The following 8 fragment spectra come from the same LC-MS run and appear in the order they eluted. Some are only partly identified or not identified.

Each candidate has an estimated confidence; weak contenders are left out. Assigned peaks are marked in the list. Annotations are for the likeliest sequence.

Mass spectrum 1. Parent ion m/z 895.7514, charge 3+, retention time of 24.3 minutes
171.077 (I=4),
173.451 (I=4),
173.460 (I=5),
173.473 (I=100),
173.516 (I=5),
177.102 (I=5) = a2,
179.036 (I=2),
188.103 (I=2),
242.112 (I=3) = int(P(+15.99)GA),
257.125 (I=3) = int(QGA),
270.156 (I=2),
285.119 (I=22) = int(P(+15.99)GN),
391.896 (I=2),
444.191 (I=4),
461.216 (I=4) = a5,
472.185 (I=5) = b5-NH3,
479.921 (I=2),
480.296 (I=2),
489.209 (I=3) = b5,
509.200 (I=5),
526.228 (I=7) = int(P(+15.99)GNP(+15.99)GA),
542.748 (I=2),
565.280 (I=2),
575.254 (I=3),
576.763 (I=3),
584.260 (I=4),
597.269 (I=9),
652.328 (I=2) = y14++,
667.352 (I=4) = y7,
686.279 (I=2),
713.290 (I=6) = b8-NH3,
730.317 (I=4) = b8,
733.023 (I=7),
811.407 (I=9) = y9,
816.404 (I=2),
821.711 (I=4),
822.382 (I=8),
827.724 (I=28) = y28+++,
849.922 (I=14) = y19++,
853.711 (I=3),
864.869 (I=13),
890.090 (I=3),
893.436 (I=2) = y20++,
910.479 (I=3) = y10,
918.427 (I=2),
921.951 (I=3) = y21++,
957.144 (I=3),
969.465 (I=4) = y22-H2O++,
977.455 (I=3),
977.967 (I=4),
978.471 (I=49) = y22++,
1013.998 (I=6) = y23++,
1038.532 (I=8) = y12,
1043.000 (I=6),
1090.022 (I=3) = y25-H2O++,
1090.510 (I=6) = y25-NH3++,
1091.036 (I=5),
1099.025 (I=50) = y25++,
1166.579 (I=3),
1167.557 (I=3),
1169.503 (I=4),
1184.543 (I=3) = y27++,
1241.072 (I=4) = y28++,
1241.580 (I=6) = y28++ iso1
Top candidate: GFP(+15.99)GNP(+15.99)GAP(+15.99)GSP(+15.99)GPAGHQGAVGSP(+15.99)GPAGPR
Chance of being right: 30%

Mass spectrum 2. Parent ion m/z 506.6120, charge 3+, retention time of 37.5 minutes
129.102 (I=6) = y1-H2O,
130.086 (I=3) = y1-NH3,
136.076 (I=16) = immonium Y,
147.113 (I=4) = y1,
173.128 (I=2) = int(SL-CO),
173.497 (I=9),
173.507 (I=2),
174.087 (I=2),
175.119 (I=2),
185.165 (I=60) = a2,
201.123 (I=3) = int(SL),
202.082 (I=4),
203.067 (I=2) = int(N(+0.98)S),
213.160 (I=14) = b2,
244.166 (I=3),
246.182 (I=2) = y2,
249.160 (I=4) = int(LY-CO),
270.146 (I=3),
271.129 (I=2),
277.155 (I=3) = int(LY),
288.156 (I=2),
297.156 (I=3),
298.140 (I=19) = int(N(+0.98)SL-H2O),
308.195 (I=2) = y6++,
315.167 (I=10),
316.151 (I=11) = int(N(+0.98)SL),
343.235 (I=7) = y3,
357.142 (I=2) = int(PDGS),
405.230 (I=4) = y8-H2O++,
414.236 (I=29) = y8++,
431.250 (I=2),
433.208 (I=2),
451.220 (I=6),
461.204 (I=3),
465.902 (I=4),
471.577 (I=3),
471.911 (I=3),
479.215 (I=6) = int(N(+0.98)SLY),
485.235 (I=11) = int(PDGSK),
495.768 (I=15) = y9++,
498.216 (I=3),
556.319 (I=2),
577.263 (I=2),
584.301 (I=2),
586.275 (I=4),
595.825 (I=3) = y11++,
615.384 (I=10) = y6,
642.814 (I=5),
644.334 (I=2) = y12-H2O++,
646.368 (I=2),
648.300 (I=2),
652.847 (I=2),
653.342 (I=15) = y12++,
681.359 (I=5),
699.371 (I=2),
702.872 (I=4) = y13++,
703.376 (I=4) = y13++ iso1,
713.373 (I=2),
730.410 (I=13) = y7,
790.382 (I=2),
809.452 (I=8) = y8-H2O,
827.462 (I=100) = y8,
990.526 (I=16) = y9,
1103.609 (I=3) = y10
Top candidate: LVN(+0.98)SLYPDGSKPVK
Chance of being right: 99%
Explained intensity: 80%

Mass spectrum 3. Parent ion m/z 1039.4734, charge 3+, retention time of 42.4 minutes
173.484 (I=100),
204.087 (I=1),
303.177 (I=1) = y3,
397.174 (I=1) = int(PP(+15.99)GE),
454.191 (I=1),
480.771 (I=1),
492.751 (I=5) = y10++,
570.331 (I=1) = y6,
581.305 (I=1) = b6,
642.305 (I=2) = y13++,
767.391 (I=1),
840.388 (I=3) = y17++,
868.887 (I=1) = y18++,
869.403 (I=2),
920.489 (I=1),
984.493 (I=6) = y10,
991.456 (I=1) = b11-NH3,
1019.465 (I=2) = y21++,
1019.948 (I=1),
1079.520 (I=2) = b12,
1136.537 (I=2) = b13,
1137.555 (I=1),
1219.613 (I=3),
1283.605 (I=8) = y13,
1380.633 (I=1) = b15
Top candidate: GPQGLQGQQGGAGPM(+15.99)GPP(+15.99)GEP(+15.99)GEP(+15.99)GP(+15.99)MGPIGAR
Chance of being right: 30%

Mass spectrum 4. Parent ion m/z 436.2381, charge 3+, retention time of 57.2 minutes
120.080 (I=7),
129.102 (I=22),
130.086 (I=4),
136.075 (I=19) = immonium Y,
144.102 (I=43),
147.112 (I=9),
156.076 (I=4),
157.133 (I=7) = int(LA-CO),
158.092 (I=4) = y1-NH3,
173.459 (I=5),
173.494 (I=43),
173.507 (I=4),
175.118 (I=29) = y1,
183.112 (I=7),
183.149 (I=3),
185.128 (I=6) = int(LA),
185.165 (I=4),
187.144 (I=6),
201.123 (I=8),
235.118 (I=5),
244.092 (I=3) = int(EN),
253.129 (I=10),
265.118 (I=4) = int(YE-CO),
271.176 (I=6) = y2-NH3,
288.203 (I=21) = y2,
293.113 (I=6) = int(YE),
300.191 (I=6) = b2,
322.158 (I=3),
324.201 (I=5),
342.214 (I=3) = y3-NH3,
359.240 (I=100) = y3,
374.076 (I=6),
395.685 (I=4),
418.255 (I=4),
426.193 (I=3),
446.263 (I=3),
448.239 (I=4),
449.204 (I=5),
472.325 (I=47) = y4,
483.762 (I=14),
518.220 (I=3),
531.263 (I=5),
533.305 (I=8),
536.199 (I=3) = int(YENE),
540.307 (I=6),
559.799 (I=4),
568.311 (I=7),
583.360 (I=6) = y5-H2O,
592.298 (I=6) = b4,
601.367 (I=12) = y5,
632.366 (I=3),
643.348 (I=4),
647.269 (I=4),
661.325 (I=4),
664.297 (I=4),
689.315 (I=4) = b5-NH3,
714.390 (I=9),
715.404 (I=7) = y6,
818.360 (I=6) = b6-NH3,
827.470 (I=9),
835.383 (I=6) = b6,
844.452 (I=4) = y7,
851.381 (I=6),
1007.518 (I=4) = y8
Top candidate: LK(+58.01)YENELALR
Chance of being right: 65%

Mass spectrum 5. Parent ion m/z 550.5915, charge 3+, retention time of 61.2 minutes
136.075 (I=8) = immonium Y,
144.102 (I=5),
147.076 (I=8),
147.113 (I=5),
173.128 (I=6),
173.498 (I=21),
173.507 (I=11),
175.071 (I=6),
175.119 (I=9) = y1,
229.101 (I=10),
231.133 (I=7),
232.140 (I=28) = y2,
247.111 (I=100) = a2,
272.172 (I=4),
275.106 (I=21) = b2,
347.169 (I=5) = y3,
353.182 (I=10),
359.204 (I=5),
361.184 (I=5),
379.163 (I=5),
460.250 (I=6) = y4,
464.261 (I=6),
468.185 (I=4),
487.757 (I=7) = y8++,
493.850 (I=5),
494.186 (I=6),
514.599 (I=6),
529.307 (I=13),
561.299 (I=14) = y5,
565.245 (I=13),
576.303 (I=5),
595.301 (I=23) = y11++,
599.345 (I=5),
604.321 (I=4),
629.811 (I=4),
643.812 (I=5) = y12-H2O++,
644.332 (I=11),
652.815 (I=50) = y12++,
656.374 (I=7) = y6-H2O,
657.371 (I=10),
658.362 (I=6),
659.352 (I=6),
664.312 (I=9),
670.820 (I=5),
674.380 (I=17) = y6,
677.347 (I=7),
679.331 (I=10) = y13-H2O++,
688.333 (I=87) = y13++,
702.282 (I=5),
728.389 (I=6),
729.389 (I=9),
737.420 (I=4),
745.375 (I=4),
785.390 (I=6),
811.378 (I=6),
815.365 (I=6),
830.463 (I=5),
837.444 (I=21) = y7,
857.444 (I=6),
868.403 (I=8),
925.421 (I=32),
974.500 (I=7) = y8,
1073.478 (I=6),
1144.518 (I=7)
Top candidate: C(+58.01)LAN(+0.98)GGTHYITLDGR
Chance of being right: 90%
Explained intensity: 55%

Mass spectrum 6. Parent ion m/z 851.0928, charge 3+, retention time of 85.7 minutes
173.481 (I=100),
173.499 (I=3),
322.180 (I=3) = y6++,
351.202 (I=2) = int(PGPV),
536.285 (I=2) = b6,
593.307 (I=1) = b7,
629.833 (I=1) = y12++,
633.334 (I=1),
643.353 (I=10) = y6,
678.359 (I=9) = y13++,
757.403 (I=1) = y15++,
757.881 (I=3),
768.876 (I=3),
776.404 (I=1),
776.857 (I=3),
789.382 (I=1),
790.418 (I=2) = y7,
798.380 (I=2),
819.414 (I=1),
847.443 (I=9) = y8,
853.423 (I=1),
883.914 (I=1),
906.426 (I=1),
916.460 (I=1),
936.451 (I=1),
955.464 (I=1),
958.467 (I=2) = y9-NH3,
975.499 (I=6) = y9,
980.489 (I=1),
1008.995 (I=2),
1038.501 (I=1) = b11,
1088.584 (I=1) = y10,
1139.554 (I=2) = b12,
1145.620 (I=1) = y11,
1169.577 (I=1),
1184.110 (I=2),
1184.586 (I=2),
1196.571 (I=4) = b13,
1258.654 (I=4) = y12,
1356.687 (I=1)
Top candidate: GQPGPVGPQGYTGPP(+15.99)GLQGFP(+15.99)GLQGR
Chance of being right: 40%

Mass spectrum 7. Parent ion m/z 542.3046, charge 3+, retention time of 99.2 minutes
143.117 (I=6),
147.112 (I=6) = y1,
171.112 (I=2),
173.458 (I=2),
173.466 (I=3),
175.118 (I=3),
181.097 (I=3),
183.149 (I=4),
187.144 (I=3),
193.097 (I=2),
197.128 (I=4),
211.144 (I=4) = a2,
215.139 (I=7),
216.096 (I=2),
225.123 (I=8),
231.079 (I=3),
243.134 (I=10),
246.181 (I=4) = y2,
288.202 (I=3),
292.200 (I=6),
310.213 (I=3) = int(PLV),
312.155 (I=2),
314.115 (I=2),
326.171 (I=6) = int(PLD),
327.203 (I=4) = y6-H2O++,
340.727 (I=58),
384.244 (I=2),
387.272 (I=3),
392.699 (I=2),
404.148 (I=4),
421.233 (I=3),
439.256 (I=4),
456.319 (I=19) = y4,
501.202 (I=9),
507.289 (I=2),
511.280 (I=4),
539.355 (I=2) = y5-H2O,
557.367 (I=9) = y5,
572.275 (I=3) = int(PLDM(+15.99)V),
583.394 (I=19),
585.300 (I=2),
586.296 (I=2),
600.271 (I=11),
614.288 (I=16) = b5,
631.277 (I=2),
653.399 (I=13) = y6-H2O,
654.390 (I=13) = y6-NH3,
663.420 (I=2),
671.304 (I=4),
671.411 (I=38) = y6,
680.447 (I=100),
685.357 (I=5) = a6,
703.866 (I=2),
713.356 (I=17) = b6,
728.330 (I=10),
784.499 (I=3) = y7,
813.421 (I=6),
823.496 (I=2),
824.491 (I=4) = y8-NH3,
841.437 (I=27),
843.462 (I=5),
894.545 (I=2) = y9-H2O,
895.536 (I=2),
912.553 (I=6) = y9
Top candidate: (+27.99)-IPLDM(+15.99)VAGLNTPLVK
Chance of being right: 40%
Close rivals: (+27.99)-IP(+15.99)LDMVAGLNTPLVK - 30%

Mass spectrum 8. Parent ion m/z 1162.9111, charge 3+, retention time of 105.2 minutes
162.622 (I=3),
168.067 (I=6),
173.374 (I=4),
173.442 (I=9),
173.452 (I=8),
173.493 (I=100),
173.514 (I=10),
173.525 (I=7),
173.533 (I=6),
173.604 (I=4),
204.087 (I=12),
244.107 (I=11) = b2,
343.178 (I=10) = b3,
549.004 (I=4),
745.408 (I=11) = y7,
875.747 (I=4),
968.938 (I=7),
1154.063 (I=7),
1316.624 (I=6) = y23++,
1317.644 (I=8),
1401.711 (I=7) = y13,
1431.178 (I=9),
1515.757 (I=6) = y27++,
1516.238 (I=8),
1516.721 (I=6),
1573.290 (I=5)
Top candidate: GWVLGLNNYYSFASQQQKPEDTTIPSTELAK selected as M+1
Chance of being right: 20%
Close rivals: GWVLGLNN(+0.98)YYSFASQQQKPEDTTIPSTELAK - 10%; GWVLGLN(+0.98)NYYSFASQQQKPEDTTIPSTELAK - 10%; GWVLGLNNYYSFASQQQ(+0.98)KPEDTTIPSTELAK - 5%

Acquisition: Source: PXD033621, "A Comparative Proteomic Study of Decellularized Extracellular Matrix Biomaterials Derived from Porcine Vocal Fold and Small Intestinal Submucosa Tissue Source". The biological source of the sample is Sus scrofa. Vocal fold dECM made by NaCl lysis, nuclease and isopropanol washes, then cryomilling. Lysates run as a single stacking gel band, reduced with DTT, alkylated with iodoacetic acid, trypsin digested. Nano-LC C18 3 h gradient, Orbitrap Fusion, HCD top speed. Recorded for this sample: material: vocal fold; treatment: decellularized. The peptides result from digestion with trypsin. Source instrument: Orbitrap Fusion.